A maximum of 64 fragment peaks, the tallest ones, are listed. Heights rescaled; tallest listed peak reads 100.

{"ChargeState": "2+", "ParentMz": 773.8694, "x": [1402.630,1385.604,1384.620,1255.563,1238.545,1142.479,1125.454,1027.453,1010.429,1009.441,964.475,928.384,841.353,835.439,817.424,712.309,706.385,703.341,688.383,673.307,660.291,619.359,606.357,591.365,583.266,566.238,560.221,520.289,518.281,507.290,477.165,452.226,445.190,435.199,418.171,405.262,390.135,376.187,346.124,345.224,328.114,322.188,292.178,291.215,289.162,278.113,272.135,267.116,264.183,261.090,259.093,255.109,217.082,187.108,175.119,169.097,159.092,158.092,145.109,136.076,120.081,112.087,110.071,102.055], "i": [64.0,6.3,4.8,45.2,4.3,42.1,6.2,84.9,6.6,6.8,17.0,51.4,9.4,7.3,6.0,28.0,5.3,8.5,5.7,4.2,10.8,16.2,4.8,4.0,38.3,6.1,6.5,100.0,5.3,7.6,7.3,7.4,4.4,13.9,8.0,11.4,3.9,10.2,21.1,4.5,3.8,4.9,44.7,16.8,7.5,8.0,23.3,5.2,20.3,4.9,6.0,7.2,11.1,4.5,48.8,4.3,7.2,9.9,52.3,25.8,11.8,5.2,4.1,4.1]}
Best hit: [iTRAQ4plex]-FLDVSEEMYNR - almost certain
PTMs: an iTRAQ 4-plex tag on the N-terminus | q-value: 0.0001 | Protein: Isoform 7 of Septin-4 (Septin4, P28661-7) | Protein positions: 494-504 | Cleavage: one end was not made by the enzyme | Order not fixed by the main ion series: none
Fragment assignments: b3 at 520.289, y8 at 1027.453, whole tag at 145.109, y7 at 928.384, y1 at 175.119, y10 at 1255.563, b1 at 292.178, y9 at 1142.479, y4 at 583.266, y5 at 712.309, imm(Y) at 136.076, y2-NH3 at 272.135, internal SEE at 346.124, a1 at 264.183, b7 at 964.475, b4 at 619.359, y3-NH3 at 435.199, imm(F) at 120.081, b2 at 405.262, internal SE at 217.082, y1-NH3 at 158.092, y6 at 841.353, internal YN at 278.113, y2 at 289.162, y3 at 452.226, b6 at 835.439, internal SEEM at 477.165, y8-H2O at 1009.441, y8-NH3 at 1010.429, y9-NH3 at 1125.454, y4-NH3 at 566.238, b6-H2O at 817.424, internal EE at 259.093, b5-H2O at 688.383, b5 at 706.385, imm(R-NH3) at 112.087, internal EM at 261.090, internal VS at 187.108, internal VSEE at 445.190, y10-NH3 at 1238.545, internal VS-H2O at 169.097, imm(E) at 102.055, a4 at 591.365, internal EEM at 390.135, internal SEE-H2O at 328.114

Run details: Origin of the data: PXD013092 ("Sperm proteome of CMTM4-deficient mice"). The sample comes from Mus musculus. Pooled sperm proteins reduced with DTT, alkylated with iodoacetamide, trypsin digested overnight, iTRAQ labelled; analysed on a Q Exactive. The sample was digested using trypsin. Mass spectrometer used: Q Exactive.